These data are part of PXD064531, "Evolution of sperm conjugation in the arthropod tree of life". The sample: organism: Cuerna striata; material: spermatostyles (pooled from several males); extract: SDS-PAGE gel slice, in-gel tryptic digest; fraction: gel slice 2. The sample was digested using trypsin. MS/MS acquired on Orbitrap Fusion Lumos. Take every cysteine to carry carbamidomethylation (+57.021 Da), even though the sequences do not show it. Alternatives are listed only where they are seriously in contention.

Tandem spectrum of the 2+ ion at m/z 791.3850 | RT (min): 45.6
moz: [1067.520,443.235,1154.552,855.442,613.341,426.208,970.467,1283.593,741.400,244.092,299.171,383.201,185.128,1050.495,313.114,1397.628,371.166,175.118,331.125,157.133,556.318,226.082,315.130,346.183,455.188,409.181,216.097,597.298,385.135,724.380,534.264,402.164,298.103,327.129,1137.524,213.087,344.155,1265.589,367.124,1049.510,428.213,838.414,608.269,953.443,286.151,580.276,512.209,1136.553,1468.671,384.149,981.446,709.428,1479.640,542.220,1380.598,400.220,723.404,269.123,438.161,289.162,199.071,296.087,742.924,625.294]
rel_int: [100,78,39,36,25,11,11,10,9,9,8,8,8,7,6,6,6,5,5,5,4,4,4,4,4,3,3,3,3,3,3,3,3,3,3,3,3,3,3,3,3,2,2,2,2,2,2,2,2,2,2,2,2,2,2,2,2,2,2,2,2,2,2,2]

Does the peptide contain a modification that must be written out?
No, there is none to report.

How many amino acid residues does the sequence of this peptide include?
Residue count: 16.

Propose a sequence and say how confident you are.
IANESPDNQGLPGGGR (0.99)

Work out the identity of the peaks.
157.133 (a2); 175.118 (y1); 185.128 (b2); 213.087 (int. PD); 216.097 (int. NE-CO); 226.082 (int. NE-H2O); 244.092 (int. NE); 269.123 (int. PGGG); 289.162 (y3); 299.171 (b3); 313.114 (int. NES-H2O); 315.130 (int. ANE); 327.129 (int. PDN); 331.125 (int. NES); 346.183 (y4); 400.220 (a4); 402.164 (int. ANES); 426.208 (y5-NH3); 428.213 (b4); 443.235 (y5); 455.188 (int. PDNQ); 512.209 (int. PDNQG); 534.264 (y11^2); 556.318 (y6); 613.341 (y7); 625.294 (int. PDNQGL); 741.400 (y8); 838.414 (y9-NH3); 855.442 (y9); 953.443 (y10-NH3); 970.467 (y10); 1049.510 (y11-H2O); 1050.495 (y11-NH3); 1067.520 (y11); 1137.524 (y12-NH3); 1154.552 (y12); 1265.589 (y13-H2O); 1283.593 (y13); 1380.598 (y14-NH3); 1397.628 (y14); 1468.671 (y15)

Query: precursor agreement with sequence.
Compared with the calculated m/z (791.3844), the error amounts to +0.7 ppm.